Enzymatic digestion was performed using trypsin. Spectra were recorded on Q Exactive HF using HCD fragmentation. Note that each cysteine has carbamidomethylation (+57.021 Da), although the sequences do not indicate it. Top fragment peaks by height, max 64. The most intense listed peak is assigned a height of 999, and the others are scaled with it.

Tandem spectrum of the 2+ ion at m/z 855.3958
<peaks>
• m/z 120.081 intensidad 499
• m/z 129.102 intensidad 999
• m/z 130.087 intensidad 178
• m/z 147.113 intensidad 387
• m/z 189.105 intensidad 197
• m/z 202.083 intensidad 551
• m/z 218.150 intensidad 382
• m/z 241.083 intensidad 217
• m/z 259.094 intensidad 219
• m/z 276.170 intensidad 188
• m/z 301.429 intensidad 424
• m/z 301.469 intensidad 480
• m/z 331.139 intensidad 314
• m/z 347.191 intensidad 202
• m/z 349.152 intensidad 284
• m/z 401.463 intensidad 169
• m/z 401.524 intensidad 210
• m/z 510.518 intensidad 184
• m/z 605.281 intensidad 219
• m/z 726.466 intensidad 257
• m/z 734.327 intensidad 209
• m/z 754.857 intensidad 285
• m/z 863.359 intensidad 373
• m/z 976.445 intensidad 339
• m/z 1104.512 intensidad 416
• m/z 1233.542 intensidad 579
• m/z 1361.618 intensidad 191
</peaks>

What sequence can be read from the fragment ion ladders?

The 2+ precursor ion, m/z 855.3958, has neutral mass 1708.777 Da.

In the y series, reading runs from the C-terminus and begins at water plus a proton (19.018):
y1 147.113: +128.095 = K
y2 218.150: +71.037 = A
y3 347.191: +129.041 = E
y5 605.281: +258.090 = possibly E + E
y6 734.327: +129.046 = E
y7 863.359: +129.032 = E
y8 976.445: +113.086 = L/I
y9 1104.512: +128.067 = Q
y10 1233.542: +129.030 = E
y11 1361.618: +128.076 = K
The gap from the last y ion to the whole peptide (MH+) is 348.17, which corresponds to a stretch that the mass alone does not identify

The b series goes from the N-terminus, and its starting value is a proton (1.007):
b2 202.083: +201.076 = maybe N + S; order not shown
b3 349.152: +147.069 = F

Reading, N- to C-terminus: <201.076>FKEQLEE<258.090>EAK (unresolved stretches are given as masses). I and L are not distinguished.

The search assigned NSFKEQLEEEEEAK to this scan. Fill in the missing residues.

201.076 Da is NS, whose residues add up to 201.075.
258.090 Da is EE, whose residues add up to 258.085.
Its calculated mass is 1708.779 Da, and the precursor gives 1708.777.

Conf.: secure, 99%
Ions assigned:
- 147.113: y1
- 218.150: y2
- 347.191: y3
- 605.281: y5
- 734.327: y6
- 863.359: y7
- 976.445: y8
- 1104.512: y9
- 1233.542: y10
- 1361.618: y11
- 754.857: y12 2+
- 202.083: b2
- 349.152: b3
- 129.102: y1-H2O
- 130.087: y1-NH3
- 331.139: b3-H2O
- 241.083: internal-EE-H2O
- 259.094: internal-EE
- 276.170: internal-FK
- 120.081: F immonium